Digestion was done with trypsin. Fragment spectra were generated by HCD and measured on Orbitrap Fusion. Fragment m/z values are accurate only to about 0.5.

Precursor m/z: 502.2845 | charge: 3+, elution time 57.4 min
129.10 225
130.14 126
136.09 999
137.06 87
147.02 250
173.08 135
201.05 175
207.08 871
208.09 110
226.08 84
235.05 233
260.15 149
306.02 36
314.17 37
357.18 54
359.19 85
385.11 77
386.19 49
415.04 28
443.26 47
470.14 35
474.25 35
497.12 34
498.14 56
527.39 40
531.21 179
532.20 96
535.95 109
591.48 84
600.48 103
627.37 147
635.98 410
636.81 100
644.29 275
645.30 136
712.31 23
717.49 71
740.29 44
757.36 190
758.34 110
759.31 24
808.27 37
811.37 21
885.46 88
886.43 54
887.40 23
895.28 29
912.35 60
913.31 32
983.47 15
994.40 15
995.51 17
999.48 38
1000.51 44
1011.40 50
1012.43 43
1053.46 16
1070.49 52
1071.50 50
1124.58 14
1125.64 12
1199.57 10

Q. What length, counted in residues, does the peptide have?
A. It has 14 residues.

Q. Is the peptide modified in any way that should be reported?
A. None.

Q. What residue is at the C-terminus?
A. Lysine (K)

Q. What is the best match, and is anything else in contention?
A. AYAEANKILGDVIK
Confidence in the match: 0.99

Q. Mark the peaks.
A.
129.10,y1-H2O
136.09,imm(Y)
147.02,y1
207.08,a2
235.05,b2
260.15,y2
306.02,b3
359.19,y3
443.26,y8++
474.25,y4
531.21,y5
535.95,y10++
591.48,y11-H2O++
600.48,y11++
635.98,y12++
644.29,y6
645.30,y6 isotope
717.49,y13++
757.36,y7
758.34,y7 isotope
885.46,y8
886.43,y8 isotope
999.48,y9
1070.49,y10
1199.57,y11

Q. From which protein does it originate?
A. Pyruvate carboxylase (LOC108715122, A0A1L8GCZ4), residues 893 to 906; it is shared, with other genes numbering 1.

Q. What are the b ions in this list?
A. b2 and b3.